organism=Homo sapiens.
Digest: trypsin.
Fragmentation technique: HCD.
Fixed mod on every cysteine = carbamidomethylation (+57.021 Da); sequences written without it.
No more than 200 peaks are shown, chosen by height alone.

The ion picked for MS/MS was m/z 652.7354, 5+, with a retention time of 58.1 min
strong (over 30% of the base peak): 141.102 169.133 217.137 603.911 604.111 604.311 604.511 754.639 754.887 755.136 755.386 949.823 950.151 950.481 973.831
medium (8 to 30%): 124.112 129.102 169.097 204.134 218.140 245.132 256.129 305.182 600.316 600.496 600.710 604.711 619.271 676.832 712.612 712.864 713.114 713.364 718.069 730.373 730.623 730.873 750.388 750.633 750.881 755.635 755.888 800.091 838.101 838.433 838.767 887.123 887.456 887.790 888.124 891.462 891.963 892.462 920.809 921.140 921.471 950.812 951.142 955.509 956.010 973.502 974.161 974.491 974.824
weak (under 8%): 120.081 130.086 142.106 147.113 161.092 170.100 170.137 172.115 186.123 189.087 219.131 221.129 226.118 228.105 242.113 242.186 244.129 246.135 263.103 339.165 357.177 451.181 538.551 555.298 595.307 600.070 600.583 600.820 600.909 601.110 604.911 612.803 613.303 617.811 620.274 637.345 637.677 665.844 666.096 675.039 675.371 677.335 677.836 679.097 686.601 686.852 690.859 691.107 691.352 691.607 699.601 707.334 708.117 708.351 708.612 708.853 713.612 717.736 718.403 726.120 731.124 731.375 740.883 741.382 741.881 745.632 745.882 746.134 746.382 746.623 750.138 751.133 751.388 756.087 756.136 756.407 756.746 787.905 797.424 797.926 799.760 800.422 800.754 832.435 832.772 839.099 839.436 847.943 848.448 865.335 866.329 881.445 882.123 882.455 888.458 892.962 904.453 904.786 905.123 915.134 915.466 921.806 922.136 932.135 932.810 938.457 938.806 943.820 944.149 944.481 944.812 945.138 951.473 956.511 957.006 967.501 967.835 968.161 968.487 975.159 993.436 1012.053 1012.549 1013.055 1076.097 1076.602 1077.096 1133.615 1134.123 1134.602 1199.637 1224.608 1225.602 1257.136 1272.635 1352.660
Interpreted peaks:
m/z 120.08: immonium F
m/z 129.10: y1-H2O
m/z 130.09: y1-NH3
m/z 147.11: y1
m/z 186.12: y2-H2O
m/z 204.13: y2
m/z 217.14: a2
m/z 218.14: a2 13C
m/z 245.13: b2
m/z 246.14: b2 13C
m/z 256.13: PAS internal
m/z 305.18: y3
m/z 357.18: PAST internal
m/z 451.18: STFD internal
m/z 603.91: y26^5
m/z 604.11: y26^5 13C
m/z 604.31: y26^5 13C2
m/z 604.51: y26^5 13C3
m/z 612.80: y10++
m/z 613.30: y10++ 13C
m/z 619.27: PASTFD internal
m/z 620.27: PASTFD internal 13C
m/z 637.35: y16+++
m/z 637.68: y16+++ 13C
m/z 675.04: y17+++
m/z 675.37: y17+++ 13C
m/z 676.83: y11++
m/z 677.34: y11++ 13C
m/z 677.84: y11++ 13C2
m/z 707.33: y6
m/z 717.74: y18+++
m/z 718.07: y18+++ 13C
m/z 718.40: y18+++ 13C2
m/z 730.87: b13-H2O++
m/z 731.38: b13-H2O++ 13C
m/z 740.88: y12++
m/z 741.38: y12++ 13C
m/z 741.88: y12++ 13C2
m/z 756.09: y19+++
m/z 797.42: y13++
m/z 797.93: y13++ 13C
m/z 799.76: y20+++
m/z 800.09: y20+++ 13C
m/z 800.42: y20+++ 13C2
m/z 800.75: y20+++ 13C3
m/z 838.10: y21+++
m/z 838.43: y21+++ 13C
m/z 838.77: y21+++ 13C2
m/z 839.10: y21+++ 13C3
m/z 847.94: y14++
m/z 848.45: y14++ 13C
m/z 881.45: b16-H2O++
m/z 887.12: y22+++
m/z 887.46: y22+++ 13C
m/z 887.79: y22+++ 13C2
m/z 888.12: y22+++ 13C3
m/z 891.46: y15++
m/z 891.96: y15++ 13C
m/z 892.46: y15++ 13C2
m/z 892.96: y15++ 13C3
m/z 920.81: y23+++
m/z 921.14: y23+++ 13C
m/z 921.47: y23+++ 13C2
m/z 921.81: y23+++ 13C3
m/z 949.82: y24+++
m/z 950.15: y24+++ 13C
m/z 950.48: y24+++ 13C2
m/z 950.81: y24+++ 13C3
m/z 955.51: y16++
m/z 956.01: y16++ 13C
m/z 956.51: y16++ 13C2
m/z 957.01: y16++ 13C3
m/z 973.50: y25+++
m/z 973.83: y25+++ 13C
m/z 974.16: y25+++ 13C2
m/z 974.49: y25+++ 13C3
m/z 1012.05: y17++
m/z 1012.55: y17++ 13C
m/z 1013.06: y17++ 13C2
m/z 1076.10: y18++
m/z 1076.60: y18++ 13C
m/z 1077.10: y18++ 13C2
m/z 1133.62: y19++
m/z 1134.12: y19++ 13C
m/z 1224.61: y10
m/z 1225.60: y10 13C
m/z 1352.66: y11
Candidates, best first:
1) IMPASTFDMDKLKSTLKQFVRDWSETGK: 0.99
Molecular formula: C145H231N37O44S2
Calculated mass: 3258.6417 Da
Precursor error: -0.3 ppm
Explained intensity: 53%
Backbone bonds with an ion: 21 of 27
Source protein: Carnosine N-methyltransferase (CARNMT1, Q8N4J0)
Location: 147-174
Taxon: Homo sapiens
Measured neutral mass: 3258.641 Da